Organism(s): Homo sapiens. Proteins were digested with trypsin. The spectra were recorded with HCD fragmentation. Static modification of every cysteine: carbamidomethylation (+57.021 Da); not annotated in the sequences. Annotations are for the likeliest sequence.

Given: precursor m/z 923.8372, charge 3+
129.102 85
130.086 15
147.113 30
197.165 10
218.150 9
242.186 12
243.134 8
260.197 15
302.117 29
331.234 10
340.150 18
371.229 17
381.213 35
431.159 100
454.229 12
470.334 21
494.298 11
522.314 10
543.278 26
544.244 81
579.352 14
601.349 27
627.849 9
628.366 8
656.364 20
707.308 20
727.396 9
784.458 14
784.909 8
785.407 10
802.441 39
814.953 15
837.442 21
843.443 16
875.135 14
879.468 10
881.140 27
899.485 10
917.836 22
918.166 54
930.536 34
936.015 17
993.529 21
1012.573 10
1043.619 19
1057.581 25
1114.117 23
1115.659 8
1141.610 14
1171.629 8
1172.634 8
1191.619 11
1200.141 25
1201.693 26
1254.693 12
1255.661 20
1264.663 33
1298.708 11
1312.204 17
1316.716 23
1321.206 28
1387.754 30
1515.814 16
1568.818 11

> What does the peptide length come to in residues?
Residues: 25.

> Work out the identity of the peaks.
147.11 y1 +K, 260.20 y2 +I, 331.23 y3 +A, 802.44 y7, 930.54 y8 +K, 1043.62 y9 +I, 522.31 y9++, 1201.69 y11 +SA, 601.35 y11++, 1316.72 y12 +D, 1387.75 y13 +A, 1515.81 y14 +Q, 814.95 y15++ +L, 879.47 y16++ +E, 936.02 y17++ +L, 993.53 y18++ +D, 1057.58 y19++ +K, 1114.12 y20++ +L, 1171.63 y21++ +D, 1200.14 y22++ +G, 1264.66 y23++ +E, 843.44 y23+++, 1321.21 y24++ +L, 881.14 y24+++, 242.19 b2 +KL, 371.23 b3 +E, 543.28 b5 +GD, 656.36 b6 +L, 784.46 b7 +K, 899.49 b8 +D, 1012.57 b9 +L, 1141.61 b10 +E, 1254.69 b11 +L, 627.85 b11++, 727.40 b13++ +QA, 1568.82 b14 +D, 784.91 b14++, 1255.66 b23++, 1312.20 b24++ +I, 129.10 y1-H2O, 130.09 y1-NH3, 1298.71 y12-H2O, 1191.62 y22-NH3++, 628.37 a6, 917.84 parent-H2O+++, 918.17 parent-NH3+++, 243.13 internal LE, 785.41 b14++ M+1

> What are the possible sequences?
* KLEGDLKDLELQADSAIKGREEAIK (secure)